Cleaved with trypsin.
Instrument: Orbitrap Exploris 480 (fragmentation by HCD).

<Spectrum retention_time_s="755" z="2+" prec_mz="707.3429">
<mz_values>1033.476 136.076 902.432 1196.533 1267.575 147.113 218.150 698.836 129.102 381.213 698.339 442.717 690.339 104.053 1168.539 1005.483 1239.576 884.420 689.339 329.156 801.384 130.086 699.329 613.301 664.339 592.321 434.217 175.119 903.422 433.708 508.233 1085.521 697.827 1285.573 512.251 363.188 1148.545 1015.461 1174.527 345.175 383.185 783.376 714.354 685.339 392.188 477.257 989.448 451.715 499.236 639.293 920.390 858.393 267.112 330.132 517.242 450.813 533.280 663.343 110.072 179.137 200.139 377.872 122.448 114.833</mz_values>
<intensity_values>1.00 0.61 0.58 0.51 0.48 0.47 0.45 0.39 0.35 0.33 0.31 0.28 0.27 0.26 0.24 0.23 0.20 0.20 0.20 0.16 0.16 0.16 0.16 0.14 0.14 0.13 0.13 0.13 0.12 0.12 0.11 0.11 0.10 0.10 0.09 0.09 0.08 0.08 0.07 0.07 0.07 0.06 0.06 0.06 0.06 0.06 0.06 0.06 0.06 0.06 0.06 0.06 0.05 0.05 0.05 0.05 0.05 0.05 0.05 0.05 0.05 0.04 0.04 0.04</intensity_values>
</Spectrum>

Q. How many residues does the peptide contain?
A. 13 amino acid residues.

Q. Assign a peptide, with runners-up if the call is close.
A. RGDIGNTSTMYAK
How sure: confident

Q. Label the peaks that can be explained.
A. y1 = 147.113, y2 = 218.150, y3 = 381.213, y4 = 512.251, y10 = 1085.521, b3 = 329.156, b6 = 613.301, b7 = 714.354, b8 = 801.384, b9 = 902.432, b9^2 = 451.715, b10 = 1033.476, b10^2 = 517.242, b11 = 1196.533, b12 = 1267.575, y1-H2O = 129.102, y1-NH3 = 130.086, y2-H2O = 200.139, y12-H2O = 1239.576, b8-H2O = 783.376, b8-H2O^2 = 392.188, b9-H2O = 884.420, b9-H2O^2 = 442.717, b10-H2O = 1015.461, b10-H2O^2 = 508.233, a10 = 1005.483, a11 = 1168.539, precursor-H2O^2 = 698.339, precursor-NH3^2 = 698.836, imm. M = 104.053, imm. Y = 136.076

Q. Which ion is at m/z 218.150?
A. The ion y2 accounts for m/z 218.150: the last 2 residues (AK), charge 1+.

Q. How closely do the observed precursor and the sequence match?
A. Using the theoretical m/z of 707.3432, one obtains an error of -0.4 ppm.

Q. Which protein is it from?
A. Orotidine 5'-phosphate decarboxylase (pyrF, F0RI96, Cellulophaga lytica), residues 97 to 109.

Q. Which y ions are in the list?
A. y1, y2, y3, y4 and y10.